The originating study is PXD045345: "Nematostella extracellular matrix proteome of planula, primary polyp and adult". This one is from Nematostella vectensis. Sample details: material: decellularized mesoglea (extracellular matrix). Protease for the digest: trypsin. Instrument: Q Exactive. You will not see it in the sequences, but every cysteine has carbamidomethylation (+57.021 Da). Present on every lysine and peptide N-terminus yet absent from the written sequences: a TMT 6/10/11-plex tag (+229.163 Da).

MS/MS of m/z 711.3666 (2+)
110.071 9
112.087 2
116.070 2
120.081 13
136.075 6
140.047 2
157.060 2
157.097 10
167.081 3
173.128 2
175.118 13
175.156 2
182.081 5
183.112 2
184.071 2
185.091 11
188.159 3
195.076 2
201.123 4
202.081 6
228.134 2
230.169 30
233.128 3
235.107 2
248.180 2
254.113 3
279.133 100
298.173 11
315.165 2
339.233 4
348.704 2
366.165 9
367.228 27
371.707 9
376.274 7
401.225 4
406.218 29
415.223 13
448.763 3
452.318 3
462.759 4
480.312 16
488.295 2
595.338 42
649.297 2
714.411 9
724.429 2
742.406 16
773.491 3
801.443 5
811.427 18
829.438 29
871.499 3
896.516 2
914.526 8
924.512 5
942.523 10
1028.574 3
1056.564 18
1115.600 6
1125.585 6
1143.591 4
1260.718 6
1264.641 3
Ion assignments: y1 +Y (182.08), y2 +P (279.13), y3 +S (366.17), b1 +H (367.23), b2 +I (480.31), b3 +D (595.34), b4 +F (742.41), b5 +S (829.44), b5(2+) (415.22), b6 +L (942.52), b7 +N (1056.56), b8 +S (1143.59), b5-H2O (811.43), b5-H2O(2+) (406.22), b6-H2O (924.51), b6-H2O(2+) (462.76), b8-H2O (1125.59), a1 (339.23), a2 (452.32), a4 (714.41), a5 (801.44), a6 (914.53), a7 (1028.57), a8 (1115.60), int. SP-CO (157.10), int. SP-H2O (167.08), int. SL-CO (173.13), int. SL-H2O (183.11), int. NS-H2O (184.07), int. SP (185.09), int. SL (201.12), int. NS (202.08), int. LN (228.13), int. FS (235.11), int. SLN (315.17), H immonium (110.07), F immonium (120.08), Y immonium (136.08), cleaved tag (230.17)
Candidate peptides:
#1 HIDFSLNSPY (99%)
Monoisotopic mass: 1420.7190 Da; Error: -0.2 ppm; Bond coverage: 9 of 9; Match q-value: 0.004; Measured neutral mass: 1420.719 Da; Specificity: one end was not made by the enzyme; Residues the ladder does not order: none